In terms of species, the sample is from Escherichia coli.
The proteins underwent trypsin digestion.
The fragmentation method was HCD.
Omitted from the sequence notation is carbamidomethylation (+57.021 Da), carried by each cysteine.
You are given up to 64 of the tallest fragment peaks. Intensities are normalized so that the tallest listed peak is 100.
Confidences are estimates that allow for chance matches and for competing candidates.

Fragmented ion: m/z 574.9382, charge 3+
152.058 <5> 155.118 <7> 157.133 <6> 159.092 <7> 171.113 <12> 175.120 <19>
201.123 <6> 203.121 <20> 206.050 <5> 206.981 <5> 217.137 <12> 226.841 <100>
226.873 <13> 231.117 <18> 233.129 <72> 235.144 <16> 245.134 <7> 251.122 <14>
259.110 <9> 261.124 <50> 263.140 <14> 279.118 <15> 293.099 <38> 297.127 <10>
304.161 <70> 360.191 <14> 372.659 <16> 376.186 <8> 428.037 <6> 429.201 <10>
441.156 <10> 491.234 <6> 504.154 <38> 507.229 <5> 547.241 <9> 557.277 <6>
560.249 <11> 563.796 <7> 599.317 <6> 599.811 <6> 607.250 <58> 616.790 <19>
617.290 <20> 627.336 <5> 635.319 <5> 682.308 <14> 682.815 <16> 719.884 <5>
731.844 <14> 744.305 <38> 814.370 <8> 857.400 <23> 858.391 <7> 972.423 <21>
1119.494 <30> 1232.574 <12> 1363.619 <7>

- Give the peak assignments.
  175.120	y1 +R
304.161	y2 +E
607.250	y5 +GMD
744.305	y6 +H
372.659	y6²⁺
857.400	y7 +L
429.201	y7²⁺
972.423	y8 +D
1119.494	y9 +F
560.249	y9²⁺
1232.574	y10 +L
616.790	y10²⁺
1363.619	y11 +M
682.308	y11²⁺
731.844	y12²⁺ +V
261.124	b2 +PY
360.191	b3 +V
491.234	b4 +M
233.129	a2
203.121	int VM-CO
217.137	int ML-CO
231.117	int VM
235.144	int YV-CO
245.134	int ML
263.140	int YV
376.186	int LFD
441.156	int HGMD
507.229	int MLFD
617.290	y10²⁺ 13C
682.815	y11²⁺ 13C

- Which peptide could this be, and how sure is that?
  PYVMLFDLHGMDER
Assignment confidence: 0.99

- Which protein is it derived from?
  NADH-quinone oxidoreductase subunit C/D (nuoC, Q8XCW9), residues 70 to 83.

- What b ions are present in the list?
  b2, b3 and b4.

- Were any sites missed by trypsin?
  It has none.

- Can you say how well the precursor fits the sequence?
  The calculated m/z comes out at 574.9375, for an error of +1.3 ppm.